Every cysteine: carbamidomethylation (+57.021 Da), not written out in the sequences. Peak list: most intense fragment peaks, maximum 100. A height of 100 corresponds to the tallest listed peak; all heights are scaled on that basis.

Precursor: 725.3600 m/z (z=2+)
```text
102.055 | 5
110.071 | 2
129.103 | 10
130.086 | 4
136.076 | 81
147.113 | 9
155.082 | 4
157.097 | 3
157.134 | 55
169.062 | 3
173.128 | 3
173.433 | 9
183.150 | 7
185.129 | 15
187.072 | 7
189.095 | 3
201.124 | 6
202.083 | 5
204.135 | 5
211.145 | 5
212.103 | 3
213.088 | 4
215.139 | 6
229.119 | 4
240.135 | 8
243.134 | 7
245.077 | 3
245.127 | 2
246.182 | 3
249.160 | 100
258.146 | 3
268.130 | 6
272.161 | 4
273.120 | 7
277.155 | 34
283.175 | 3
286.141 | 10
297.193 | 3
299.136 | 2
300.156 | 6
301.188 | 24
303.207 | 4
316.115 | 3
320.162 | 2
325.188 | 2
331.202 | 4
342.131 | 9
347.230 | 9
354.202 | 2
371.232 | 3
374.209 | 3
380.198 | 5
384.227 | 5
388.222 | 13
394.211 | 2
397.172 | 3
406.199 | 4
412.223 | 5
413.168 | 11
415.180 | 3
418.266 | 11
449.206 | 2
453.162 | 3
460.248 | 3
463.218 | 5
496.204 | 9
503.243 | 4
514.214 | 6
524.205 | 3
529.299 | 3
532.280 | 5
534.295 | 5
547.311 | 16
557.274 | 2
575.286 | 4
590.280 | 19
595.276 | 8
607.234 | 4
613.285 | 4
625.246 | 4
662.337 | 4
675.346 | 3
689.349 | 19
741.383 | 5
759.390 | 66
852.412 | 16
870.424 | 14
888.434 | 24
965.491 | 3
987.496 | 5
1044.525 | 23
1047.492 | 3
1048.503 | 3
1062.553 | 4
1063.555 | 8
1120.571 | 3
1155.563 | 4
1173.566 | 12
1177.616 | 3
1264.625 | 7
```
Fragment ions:
immonium E: 102.055
y1-H2O: 129.103
y1-NH3: 130.086
immonium Y: 136.076
y1: 147.113
internal GV: 157.097
internal EG-H2O: 169.062
internal TV-CO: 173.128
internal EG: 187.072
internal TV: 201.124
internal PD: 213.088
internal LE-CO: 215.139
internal VE: 229.119
internal LE: 243.134
internal DE: 245.077
y2: 246.182
a2: 249.160
internal EGV-H2O: 268.130
internal ATV: 272.161
b2: 277.155
internal EGV: 286.141
internal LEG: 300.156
internal DEA: 316.115
internal EPD: 342.131
y3: 347.230
y7²⁺: 380.198
b3: 406.199
internal PDEA: 413.168
internal EGVE: 415.180
y4: 418.266
b4: 463.218
internal PDEAT: 514.214
y5-H2O: 529.299
y5: 547.311
internal PDEATV: 613.285
y6: 662.337
y7-H2O: 741.383
y7: 759.390
y8-H2O: 870.424
y8: 888.434
y9: 987.496
y10: 1044.525
y11-H2O: 1155.563
y11: 1173.566
Sequence: YLEGVEPDEATVK [firm]
PTMs: none
Theoretical neutral mass: 1448.7035 Da
Precursor error: +1.3 ppm
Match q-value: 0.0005
Precursor neutral mass: 1448.705 Da
Termini: one end was not made by the enzyme
Order taken from the database: Y1-L2

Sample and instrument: Organism(s): Arabidopsis thaliana. The sample: strain: T87 cell line; material: cultured cells; genotype: stably expressing 3xFLAG-10xHis-NRPE1 and GFP; extract: anti-FLAG affinity purified Pol V complex; medium: JPL3 medium. Proteolytic enzyme: trypsin. For these measurements the instrument was Q Exactive and fragmentation was done by HCD.